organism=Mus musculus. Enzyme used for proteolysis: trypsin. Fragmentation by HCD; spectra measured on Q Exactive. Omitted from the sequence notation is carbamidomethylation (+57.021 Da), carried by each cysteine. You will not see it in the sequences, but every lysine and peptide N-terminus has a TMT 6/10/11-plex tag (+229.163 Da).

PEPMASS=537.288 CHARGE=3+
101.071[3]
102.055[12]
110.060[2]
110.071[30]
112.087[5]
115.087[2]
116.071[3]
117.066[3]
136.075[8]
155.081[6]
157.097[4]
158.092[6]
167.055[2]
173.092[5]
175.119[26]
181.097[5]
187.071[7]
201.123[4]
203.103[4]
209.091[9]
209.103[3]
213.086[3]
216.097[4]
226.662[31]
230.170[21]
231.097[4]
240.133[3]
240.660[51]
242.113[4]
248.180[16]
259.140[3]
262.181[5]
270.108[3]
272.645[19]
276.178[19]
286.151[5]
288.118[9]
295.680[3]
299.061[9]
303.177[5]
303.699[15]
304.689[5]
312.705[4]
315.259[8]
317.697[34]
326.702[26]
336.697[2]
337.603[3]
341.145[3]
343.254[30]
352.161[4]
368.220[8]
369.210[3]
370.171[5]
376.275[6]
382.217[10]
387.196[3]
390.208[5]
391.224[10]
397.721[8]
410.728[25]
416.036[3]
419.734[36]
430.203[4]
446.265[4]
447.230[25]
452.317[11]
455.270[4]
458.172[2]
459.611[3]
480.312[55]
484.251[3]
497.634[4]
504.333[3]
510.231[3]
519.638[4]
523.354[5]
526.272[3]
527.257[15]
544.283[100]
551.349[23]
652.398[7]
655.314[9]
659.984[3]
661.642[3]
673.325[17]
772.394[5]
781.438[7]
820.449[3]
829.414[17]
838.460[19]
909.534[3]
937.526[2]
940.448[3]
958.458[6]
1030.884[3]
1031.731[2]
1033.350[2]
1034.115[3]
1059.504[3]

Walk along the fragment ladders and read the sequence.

Since the precursor at m/z 537.288 has charge 3+, its neutral mass is 1608.842 Da.

From a start of water plus a proton (19.018), the y ions read from the C-terminal end:
y1 175.119: +156.101 = R
y2 303.177: +128.058 = Q
y3 390.208: +87.031 = S
y4 447.230: +57.022 = G
y5 544.283: +97.053 = P
y6 673.325: +129.042 = E
y7 772.394: +99.069 = V
y8 829.414: +57.020 = G
y9 958.458: +129.044 = E
y10 1059.504: +101.046 = T
From the last y ion to the intact peptide (MH+): 550.35 = an unassigned stretch

With a proton (1.007) as the starting point, the b ladder from the N-terminus reads:
b1 343.254: +342.247 = L/I with the terminal +229.16
b2 480.312: +137.058 = H
b3 551.349: +71.037 = A
b4 652.398: +101.049 = T
b5 781.438: +129.040 = E
b6 838.460: +57.022 = G
b7 937.526: +99.066 = V

For the matched peptide, LHATEGVEPGSQR, the calculated mass is 1608.842 Da. The mass differences alone cannot distinguish L from I.

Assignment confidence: secure
Peak assignments: 101.07 imm. Q; 102.06 imm. E; 110.07 imm. H; 112.09 imm. R-NH3; 155.08 int(PG); 157.10 int(GV); 158.09 y1-NH3; 173.09 int(AT); 175.12 y1; 187.07 int(EG); 203.10 int(TE-CO); 209.10 int(HA); 213.09 int(TE-H2O); 216.10 int(SQ); 230.17 cleaved tag; 231.10 int(TE); 240.66 b2++; 242.11 int(PGS); 270.11 int(TEG-H2O); 272.65 y5++; 276.18 b3++; 286.15 y2-NH3; 288.12 int(TEG); 303.18 y2; 315.26 a1; 317.70 b4-H2O++; 326.70 b4++; 343.25 b1; 370.17 int(PGSQ); 382.22 b5-H2O++; 390.21 y3; 391.22 b5++; 410.73 b6-H2O++; 419.73 b6++; 430.20 y4-NH3; 447.23 y4; 452.32 a2; 480.31 b2; 523.35 a3; 526.27 y5-H2O; 527.26 y5-NH3; 544.28 y5; 551.35 b3; 652.40 b4; 655.31 y6-H2O; 673.33 y6; 772.39 y7; 781.44 b5; 820.45 b6-H2O; 829.41 y8; 838.46 b6; 909.53 a7; 937.53 b7; 940.45 y9-H2O; 958.46 y9; 1059.50 y10